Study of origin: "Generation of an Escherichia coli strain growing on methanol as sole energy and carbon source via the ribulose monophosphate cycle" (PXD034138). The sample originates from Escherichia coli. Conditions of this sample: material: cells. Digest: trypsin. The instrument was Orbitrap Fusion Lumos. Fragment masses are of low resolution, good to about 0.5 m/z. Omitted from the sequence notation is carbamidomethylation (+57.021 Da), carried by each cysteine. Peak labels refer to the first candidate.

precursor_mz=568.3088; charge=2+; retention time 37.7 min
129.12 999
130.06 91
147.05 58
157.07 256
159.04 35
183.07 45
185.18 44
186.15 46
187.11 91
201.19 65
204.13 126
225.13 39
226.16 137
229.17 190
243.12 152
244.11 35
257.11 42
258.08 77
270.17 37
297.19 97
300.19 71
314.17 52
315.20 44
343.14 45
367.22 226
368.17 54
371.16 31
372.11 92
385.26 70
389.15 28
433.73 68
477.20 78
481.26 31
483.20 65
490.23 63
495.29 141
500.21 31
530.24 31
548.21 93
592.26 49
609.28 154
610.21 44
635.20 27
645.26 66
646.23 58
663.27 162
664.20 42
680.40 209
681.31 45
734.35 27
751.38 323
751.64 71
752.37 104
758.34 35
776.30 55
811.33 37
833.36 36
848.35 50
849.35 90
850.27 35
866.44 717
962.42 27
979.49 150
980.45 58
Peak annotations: 129.12 (a1); 147.05 (y1); 186.15 (y2-H2O); 187.11 (y2-NH3); 204.13 (y2); 270.17 (b2); 371.16 (y4-NH3); 483.20 (y5-H2O); 495.29 (b9++); 530.24 (b4-H2O); 548.21 (b4); 635.20 (b5); 848.35 (y8-H2O); 849.35 (y8-NH3); 850.27 (y8-NH3 M+1); 866.44 (y8); 962.42 (y9-NH3); 979.49 (y9); 980.45 (y9 M+1)
Match: RIYDSLPSGK (prob. 80%) / RIDYSLPSGK (prob. 10%)
Two adjacent residues could be the other way round.
Observed mass: 1134.603 Da